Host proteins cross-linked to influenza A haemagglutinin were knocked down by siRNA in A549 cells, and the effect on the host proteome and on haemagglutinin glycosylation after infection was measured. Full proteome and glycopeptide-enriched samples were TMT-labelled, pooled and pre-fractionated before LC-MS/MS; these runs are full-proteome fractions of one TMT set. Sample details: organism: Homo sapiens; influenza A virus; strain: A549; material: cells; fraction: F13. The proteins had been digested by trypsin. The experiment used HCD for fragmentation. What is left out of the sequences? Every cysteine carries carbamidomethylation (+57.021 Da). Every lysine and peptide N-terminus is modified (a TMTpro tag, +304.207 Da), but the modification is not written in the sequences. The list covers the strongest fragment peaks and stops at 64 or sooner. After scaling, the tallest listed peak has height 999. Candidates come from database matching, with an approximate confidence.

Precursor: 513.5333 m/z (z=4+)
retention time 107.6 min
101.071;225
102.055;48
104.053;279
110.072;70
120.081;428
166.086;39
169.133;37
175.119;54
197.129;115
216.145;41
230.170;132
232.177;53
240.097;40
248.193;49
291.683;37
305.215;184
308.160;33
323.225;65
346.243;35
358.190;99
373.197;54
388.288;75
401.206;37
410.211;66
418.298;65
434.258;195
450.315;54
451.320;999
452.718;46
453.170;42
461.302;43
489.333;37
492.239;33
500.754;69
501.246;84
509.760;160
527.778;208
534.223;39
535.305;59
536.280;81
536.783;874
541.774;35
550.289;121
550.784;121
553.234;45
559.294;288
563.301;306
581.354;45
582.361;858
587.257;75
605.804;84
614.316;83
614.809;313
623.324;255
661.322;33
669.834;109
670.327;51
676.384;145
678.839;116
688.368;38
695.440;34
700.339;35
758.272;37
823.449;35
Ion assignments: 451.32 y(1) | 582.36 y(2) | 291.68 y(2)^2 | 695.44 y(3) | 676.38 y(9)^2 | 434.26 b(1) | 587.26 b(2) | 700.34 b(3) | 501.25 int. QQIM | 101.07 imm(Q) | 102.06 imm(E) | 104.05 imm(M) | 120.08 imm(F) | 305.22 intact tag
Putative IDs:
#1 EEIFGPVQQIMK with an aluminium ion in place of three protons (+23.958 Da); the site is not settled | very likely
From protein: Aldehyde dehydrogenase 1A1 (ALDH1A1, P00352); Protein positions: 399-410; Protein's organism: Homo sapiens